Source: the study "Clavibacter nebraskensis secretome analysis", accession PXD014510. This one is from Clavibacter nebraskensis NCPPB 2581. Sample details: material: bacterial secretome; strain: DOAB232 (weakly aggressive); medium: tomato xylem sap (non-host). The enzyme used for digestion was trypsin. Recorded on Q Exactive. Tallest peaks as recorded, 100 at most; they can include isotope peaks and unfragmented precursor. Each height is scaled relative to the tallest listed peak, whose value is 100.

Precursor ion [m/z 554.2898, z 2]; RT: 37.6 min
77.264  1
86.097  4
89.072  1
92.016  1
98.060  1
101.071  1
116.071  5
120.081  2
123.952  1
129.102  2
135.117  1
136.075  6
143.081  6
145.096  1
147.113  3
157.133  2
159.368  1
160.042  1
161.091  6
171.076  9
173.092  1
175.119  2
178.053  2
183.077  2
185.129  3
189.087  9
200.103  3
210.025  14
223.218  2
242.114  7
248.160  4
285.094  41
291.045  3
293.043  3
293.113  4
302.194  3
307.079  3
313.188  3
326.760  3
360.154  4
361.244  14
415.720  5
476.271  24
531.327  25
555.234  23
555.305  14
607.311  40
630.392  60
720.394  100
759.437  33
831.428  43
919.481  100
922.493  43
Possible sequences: {"STAQLMDLTK": "99%"}
Protein match: Sugar ABC transporter, substrate-binding protein (CMN_00826, A0AAI9EJN3)
Residues: 186-195
Protein's organism: Clavibacter nebraskensis
Neutral mass: 1106.565 Da
Residues the ladder does not order: S1-T2, A3-Q4
Peaks accounted for: y8 (919.481), y6 (720.394), y7-NH3 (831.428), y5 (607.311), y4 (476.271), y3 (361.244), b2-H2O (171.076), b2 (189.087), b3-H2O (242.114), a2 (161.091), y7-H2O²⁺ (415.720), y2 (248.160), imm(L/I) (86.097), internal AQ (200.103), internal AQL (313.188), y1 (147.113), y1-H2O (129.102), internal TA (173.092), imm(Q) (101.071), internal TA-CO (145.096)
Further peaks fit a co-eluting peptide: LAYEVSAVVR, charge 2, m/z 553.81; its peaks: y1 (175.119), b2 (185.129), y5 (531.327), y6 (630.392), y7 (759.437), y8 (922.493)